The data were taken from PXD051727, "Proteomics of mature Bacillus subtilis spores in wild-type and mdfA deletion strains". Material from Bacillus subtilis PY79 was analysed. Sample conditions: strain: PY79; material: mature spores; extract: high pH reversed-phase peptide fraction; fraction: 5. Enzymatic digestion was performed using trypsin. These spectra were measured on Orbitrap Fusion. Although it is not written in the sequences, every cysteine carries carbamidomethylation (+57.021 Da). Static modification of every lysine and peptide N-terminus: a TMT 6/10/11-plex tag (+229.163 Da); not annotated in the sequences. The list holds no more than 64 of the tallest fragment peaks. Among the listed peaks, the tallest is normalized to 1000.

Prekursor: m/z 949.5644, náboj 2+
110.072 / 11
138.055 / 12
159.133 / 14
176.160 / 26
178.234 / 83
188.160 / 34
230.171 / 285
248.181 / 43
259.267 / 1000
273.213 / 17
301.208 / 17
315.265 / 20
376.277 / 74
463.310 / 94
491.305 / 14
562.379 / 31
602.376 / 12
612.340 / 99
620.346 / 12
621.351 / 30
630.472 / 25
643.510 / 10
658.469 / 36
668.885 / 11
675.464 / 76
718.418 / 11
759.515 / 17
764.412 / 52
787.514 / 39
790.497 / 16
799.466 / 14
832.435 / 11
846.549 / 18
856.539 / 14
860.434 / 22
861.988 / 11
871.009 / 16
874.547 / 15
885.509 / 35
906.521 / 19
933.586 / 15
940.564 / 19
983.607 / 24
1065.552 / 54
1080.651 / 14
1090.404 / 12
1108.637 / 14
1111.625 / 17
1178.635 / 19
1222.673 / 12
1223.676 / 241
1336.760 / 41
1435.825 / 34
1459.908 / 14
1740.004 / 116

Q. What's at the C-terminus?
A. It is lysine (K).

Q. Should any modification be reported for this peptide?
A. No, there is none to report.

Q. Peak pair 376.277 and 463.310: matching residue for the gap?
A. The distance between the peaks is 87.033, which fits the residue mass of serine (S), 87.032.

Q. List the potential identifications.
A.
#1 AKESSFDIVSK	0.99

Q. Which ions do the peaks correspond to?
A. cleaved tag (230.17), b_7 (1223.68), b_7^2 (612.34), y_2 (463.31), y_4 (675.46), y_1 (376.28), b_8 (1336.76), b_3 (787.51), b_2 (658.47), b_9 (1435.83), y_3 (562.38), a_2 (630.47), p-H2O^2 (940.56), a_4 (846.55), b_1 (301.21), y_8 (1111.63), a_3 (759.52), a_1 (273.21), y_5 (790.50), b_4 (874.55), a_6 (1080.65), y_10^2 (799.47), b_4-H2O (856.54), b_6 (1108.64), b_9^2 (718.42), b_8^2 (668.89)

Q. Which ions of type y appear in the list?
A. y1, y2, y3, y4, y5, y8 and y10.

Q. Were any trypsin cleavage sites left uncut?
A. The chain stayed uncut after K2, which makes 1.

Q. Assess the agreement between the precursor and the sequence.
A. By calculation the m/z is 949.5637, which means an error of +0.7 ppm.

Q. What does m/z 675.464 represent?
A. The peak at m/z 675.464 belongs to y_4, i.e. the last 4 residues (IVSK), charge 1+.